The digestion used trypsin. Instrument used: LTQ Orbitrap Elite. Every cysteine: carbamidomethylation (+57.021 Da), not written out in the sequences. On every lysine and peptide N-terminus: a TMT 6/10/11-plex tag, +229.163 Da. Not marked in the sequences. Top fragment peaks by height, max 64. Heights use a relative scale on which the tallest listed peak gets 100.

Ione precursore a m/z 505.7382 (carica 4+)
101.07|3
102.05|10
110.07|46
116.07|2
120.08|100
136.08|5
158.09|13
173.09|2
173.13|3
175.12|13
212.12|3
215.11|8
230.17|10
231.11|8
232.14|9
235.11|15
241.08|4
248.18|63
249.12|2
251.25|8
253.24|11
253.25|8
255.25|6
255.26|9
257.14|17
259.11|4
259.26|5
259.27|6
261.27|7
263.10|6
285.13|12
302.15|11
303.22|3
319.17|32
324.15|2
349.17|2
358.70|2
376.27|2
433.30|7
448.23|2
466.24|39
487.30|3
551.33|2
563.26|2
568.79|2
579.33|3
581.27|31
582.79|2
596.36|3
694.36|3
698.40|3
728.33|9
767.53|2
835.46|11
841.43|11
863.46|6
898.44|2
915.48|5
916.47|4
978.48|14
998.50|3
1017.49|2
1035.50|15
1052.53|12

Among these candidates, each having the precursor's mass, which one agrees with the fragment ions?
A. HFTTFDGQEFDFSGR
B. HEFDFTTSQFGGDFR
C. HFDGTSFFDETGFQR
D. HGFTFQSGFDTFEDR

Answer: A

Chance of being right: 99%
Fragment ions: 120.08: Imm-F; 110.07: Imm-H; 466.24: y4; 319.17: y3; 581.27: y5; 235.11: internal FS; 978.48: b6; 175.12: y1; 158.09: y1-NH3; 302.15: y3-NH3; 835.46: a5; 102.05: Imm-E; 230.17: tag ion; 728.33: y6; 232.14: y2; 231.11: internal FT-H2O; 215.11: y2-NH3; 263.10: internal FD; 863.46: b5; 101.07: Imm-Q; 448.23: y4-H2O; 358.70: b4^2+; 249.12: internal FT; 563.26: y5-H2O; 1017.49: b7-H2O